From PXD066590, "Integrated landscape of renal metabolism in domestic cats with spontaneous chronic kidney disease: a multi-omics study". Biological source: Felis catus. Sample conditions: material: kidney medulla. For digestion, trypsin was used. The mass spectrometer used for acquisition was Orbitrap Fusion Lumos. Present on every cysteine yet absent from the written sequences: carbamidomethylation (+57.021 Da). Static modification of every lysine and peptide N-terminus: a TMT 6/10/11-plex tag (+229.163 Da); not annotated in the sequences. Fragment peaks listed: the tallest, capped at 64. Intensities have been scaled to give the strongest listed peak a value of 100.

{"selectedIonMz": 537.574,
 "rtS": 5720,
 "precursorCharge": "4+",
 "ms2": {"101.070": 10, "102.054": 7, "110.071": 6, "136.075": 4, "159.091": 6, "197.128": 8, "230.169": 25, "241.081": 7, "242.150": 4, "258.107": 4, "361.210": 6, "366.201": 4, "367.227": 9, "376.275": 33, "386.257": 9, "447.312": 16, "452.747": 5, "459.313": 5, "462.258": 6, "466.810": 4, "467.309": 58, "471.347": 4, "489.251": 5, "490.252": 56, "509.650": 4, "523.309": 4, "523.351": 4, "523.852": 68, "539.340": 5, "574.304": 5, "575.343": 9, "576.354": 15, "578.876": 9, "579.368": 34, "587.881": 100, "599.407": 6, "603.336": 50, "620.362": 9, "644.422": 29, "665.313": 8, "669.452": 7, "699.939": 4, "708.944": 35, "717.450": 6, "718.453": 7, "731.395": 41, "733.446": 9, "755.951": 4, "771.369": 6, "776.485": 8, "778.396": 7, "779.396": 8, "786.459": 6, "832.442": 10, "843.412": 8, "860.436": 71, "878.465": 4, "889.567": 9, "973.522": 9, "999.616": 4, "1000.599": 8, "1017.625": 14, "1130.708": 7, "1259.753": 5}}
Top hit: MEIQEIQLKEAK
Match confidence: 0.50
Next best: MELQEIQLKEAK (0.50)
Measured neutral mass: 2146.267 Da
Fragment matches, taking the likeliest candidate: 101.07 imm Q | 102.05 imm E | 230.17 cleaved tag | 242.15 internal IQ | 258.11 internal QE | 361.21 b1 | 376.28 y1 | 447.31 y2 | 462.26 a2 | 467.31 y4++ | 471.35 internal LK | 490.25 b2 | 523.85 y5++ | 575.34 a3 | 576.35 y3 | 578.88 y6-H2O++ | 579.37 y6-NH3++ | 587.88 y6++ | 599.41 internal QLK | 603.34 b3 | 644.42 y7++ | 699.94 y8-H2O++ | 708.94 y8++ | 731.40 b4 | 786.46 b9++ | 832.44 a5 | 843.41 b5-NH3 | 860.44 b5 | 973.52 b6